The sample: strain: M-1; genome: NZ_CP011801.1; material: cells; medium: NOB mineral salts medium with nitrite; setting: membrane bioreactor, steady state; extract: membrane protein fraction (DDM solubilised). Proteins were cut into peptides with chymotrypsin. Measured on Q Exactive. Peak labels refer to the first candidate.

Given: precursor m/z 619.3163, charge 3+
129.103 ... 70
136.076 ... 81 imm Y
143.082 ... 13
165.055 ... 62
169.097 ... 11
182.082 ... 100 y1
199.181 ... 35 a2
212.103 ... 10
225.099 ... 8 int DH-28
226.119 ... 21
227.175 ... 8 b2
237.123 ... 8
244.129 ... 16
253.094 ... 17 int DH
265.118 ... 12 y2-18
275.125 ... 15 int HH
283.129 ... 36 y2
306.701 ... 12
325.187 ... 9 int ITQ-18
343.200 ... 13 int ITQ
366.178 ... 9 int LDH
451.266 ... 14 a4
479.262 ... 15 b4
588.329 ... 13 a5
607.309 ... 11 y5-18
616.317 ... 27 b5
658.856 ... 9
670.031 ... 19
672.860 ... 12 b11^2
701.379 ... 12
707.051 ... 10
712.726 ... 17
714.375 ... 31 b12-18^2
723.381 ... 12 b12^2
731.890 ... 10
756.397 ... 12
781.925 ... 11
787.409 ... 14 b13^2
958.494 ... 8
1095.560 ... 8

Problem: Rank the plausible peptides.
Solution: {"ILDHHQETRTITQTY": 0.99}

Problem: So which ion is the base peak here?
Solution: The peak at m/z 182.082 is y1: the last residue (Y), charge 1+.